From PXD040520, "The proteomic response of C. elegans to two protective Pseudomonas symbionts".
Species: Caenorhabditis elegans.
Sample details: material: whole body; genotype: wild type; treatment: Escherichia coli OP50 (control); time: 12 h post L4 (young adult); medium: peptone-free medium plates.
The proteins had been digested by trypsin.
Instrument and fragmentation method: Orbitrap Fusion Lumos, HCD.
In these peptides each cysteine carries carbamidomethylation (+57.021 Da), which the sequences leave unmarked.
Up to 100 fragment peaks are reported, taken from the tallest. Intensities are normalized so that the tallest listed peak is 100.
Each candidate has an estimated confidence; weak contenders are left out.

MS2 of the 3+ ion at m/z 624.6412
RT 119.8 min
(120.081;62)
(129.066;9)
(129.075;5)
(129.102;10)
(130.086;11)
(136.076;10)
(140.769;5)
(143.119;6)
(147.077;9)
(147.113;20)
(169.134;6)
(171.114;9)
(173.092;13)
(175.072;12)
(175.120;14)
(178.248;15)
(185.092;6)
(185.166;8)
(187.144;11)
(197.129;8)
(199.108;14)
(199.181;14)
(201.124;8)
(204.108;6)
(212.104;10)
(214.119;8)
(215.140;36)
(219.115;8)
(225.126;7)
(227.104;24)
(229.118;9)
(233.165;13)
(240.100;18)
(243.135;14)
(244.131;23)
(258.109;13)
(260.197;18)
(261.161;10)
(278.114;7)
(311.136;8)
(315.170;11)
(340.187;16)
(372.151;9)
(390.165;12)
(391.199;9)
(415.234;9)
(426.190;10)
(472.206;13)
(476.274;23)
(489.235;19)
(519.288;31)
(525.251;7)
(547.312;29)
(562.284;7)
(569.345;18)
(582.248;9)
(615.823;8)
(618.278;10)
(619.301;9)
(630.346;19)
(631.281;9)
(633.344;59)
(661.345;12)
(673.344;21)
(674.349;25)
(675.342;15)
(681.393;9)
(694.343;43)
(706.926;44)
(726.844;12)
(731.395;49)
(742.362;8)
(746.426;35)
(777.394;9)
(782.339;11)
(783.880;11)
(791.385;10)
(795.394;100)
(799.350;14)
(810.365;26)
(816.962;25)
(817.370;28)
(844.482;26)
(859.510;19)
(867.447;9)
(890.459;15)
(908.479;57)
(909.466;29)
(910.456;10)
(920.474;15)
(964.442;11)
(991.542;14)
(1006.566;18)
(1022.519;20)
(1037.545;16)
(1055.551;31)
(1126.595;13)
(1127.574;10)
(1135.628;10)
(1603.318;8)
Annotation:
- y1, 147.113
- y2, 260.197
- y4, 476.274
- y5, 547.312
- y6, 694.343
- y7, 795.394
- y8, 908.479
- y9, 1055.551
- y10, 1126.595
- b2, 175.072
- b4, 390.165
- b5, 489.235
- b6, 618.278
- b8, 817.370
- b9, 964.442
- y1-H2O, 129.102
- y1-NH3, 130.086
- y6-CH4SO, 630.346
- y7-CH4SO, 731.395
- y7-H2O, 777.394
- y8-CH4SO, 844.482
- y8-H2O, 890.459
- y9-H2O, 1037.545
- b3-H2O, 258.109
- b4-H2O, 372.151
- b5-NH3, 472.206
- b8-H2O, 799.350
- a2, 147.077
- TNV internal, 315.170
- imm F, 120.081
Sequences that fit:
1. SSTNVEQAFLTM(ox)ASEIK 0.99
Mass error: +1.9 ppm
Share of listed intensity explained: 42%
Backbone bonds with an ion: 13 of 16
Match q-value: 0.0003
Source protein: RAB family (rab-1, Q9UAQ6)
Residues: 157-173
Organism: Caenorhabditis elegans